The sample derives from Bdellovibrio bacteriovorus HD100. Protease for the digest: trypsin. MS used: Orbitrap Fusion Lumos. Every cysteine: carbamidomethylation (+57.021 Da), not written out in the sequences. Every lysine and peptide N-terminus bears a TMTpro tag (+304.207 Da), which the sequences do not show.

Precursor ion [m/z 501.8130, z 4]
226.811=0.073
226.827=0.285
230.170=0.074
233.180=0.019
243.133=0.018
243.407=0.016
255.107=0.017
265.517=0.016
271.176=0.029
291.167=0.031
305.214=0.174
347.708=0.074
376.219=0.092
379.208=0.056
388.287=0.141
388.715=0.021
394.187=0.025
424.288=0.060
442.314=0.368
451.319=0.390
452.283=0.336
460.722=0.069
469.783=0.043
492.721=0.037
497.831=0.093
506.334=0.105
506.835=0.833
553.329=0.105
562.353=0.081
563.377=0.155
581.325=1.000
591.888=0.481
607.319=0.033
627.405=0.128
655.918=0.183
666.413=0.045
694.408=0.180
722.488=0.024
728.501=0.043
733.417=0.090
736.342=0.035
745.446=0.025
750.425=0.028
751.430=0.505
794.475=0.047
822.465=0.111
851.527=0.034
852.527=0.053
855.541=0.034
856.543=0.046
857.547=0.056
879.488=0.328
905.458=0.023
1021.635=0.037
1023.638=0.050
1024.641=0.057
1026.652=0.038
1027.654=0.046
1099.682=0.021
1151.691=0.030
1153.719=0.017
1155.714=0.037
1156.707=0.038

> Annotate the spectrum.
451.319: y1 +K, 442.314: y2^2 +K, 506.835: y3^2 +E, 563.377: y4^2 +I, 591.888: y5^2 +G, 627.405: y6^2 +A, 655.918: y7^2 +G, 452.283: b1 +F, 581.325: b2 +E, 694.408: b3 +L, 751.430: b4 +G, 822.465: b5 +A, 879.488: b6 +G, 497.831: y3-H2O^2, 733.417: b4-H2O, 424.288: a1, 553.329: a2, 666.413: a3, 794.475: a5, 243.133: EL internal, 562.353: EK internal, 305.214: whole tag

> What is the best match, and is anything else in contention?
  FELGAGIEKK - confident